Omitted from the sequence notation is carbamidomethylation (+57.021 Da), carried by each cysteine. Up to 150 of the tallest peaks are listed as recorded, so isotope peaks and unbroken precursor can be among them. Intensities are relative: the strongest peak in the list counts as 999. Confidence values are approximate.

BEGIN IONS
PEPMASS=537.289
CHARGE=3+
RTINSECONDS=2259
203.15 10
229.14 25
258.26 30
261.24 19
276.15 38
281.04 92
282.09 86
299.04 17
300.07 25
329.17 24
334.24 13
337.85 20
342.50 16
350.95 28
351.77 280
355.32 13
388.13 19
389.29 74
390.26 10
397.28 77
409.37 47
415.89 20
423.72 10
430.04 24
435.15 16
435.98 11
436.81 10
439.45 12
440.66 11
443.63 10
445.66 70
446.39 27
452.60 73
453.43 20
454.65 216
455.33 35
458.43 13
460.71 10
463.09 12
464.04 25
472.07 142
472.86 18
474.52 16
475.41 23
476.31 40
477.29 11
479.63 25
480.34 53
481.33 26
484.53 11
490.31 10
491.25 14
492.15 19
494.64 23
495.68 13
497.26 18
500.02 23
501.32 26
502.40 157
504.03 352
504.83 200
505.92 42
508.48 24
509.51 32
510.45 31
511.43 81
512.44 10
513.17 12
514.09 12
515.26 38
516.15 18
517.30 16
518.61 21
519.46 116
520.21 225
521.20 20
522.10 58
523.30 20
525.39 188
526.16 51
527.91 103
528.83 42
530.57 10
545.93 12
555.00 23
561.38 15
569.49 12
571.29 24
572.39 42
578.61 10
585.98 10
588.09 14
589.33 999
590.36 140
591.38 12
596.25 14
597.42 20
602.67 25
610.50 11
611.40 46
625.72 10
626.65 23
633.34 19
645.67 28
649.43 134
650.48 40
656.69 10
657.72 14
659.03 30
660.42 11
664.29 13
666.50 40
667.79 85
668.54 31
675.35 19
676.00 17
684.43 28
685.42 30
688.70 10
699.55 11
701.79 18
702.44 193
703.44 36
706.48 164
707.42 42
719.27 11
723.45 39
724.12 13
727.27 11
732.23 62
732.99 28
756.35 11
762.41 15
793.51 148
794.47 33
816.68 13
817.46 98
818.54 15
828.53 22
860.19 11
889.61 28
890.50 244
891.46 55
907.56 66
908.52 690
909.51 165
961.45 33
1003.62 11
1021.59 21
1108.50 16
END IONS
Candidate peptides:
1. M(ox)LTNLIN(deam)SGFILEK, probability 99%
Modifications: oxidation on M1 and deamidation on N7
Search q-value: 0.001
Protein: Glutamine synthetase (glnA1, P9WN39)
Neutral mass: 1608.845 Da
Order taken from the database: M1-N4, E13-K14
Fragment ions: 589.33 b5+, 908.52 y8+, 351.77 b6++, 890.50 y8-H2O+, 454.65 y8++, 702.44 b6+, 909.51 y8+ iso1, 706.48 y6+, 502.40 y4+, 793.51 y7+, 590.36 b5+ iso1, 649.43 y5+, 817.46 b7+, 667.79 b12++, 511.43 y9++, 397.28 y7++, 389.29 y3+, 611.40 b11++, 707.42 y6+ iso1, 476.31 b4+, 650.48 y5+ iso1, 276.15 y2+, 703.44 b6+ iso1, 961.45 b9+, 794.47 y7+ iso1, 685.42 b6-NH3+, 684.43 b6-H2O+, 571.29 b5-H2O+, 1021.59 y9+, 818.54 b7+ iso1, 477.29 b4+ iso1, 390.26 y3+ iso1

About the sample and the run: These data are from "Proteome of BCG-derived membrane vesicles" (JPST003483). Sample organism: Mycobacterium tuberculosis variant bovis BCG. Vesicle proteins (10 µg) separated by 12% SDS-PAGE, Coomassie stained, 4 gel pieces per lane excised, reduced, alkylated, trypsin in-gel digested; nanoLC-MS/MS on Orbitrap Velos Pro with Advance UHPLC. Sample conditions: strain: BCG; material: membrane vesicles; extract: SDS-PAGE in-gel tryptic digest. The digestion used trypsin. Spectrometer: LTQ Orbitrap Velos Pro. The fragment scans are low resolution (about ±0.5 m/z).